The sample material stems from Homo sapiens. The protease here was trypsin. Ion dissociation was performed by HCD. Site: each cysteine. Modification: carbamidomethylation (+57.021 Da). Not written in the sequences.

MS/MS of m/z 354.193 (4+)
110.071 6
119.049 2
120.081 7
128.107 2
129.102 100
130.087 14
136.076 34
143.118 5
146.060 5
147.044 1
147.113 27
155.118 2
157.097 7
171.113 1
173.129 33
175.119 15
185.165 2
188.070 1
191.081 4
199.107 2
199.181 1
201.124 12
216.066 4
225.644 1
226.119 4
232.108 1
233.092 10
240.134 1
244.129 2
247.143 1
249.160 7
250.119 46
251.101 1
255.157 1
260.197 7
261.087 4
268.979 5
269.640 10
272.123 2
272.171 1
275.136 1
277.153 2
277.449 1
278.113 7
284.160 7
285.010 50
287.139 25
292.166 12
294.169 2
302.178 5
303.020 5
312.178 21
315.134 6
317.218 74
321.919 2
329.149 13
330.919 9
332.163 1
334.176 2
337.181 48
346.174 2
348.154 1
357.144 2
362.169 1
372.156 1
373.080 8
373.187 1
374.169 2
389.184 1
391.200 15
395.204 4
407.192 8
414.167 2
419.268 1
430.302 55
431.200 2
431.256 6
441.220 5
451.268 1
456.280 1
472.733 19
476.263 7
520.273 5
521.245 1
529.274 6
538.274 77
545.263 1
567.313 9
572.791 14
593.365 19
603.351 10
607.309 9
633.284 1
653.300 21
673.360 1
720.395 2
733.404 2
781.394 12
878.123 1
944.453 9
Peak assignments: 110.071 Imm-H, 129.102 a2, 136.076 Imm-Y, 157.097 b2, 175.119 y1, 269.640 y4^2+, 294.169 y2-18, 312.178 y2, 391.200 y6^2+, 407.192 internal-YKD, 441.220 y3, 472.733 y7^2+, 520.273 internal-IYKD, 521.245 y4-17, 529.274 y8^2+, 538.274 y4, 572.791 y9^2+, 653.300 y5, 781.394 y6, 944.453 y7
What it could be:
1) GVLSIYKDPEHR (prob. 0.99)
Mods: none
Molecular formula: C63H100N18O19
Matched intensity: 38%
Bonds covered: 10 of 11
Protein match: Uronyl 2-sulfotransferase (UST, Q9Y2C2)
Organism: Homo sapiens
Observed mass: 1412.743 Da
Stretches of unproven order: G1-V2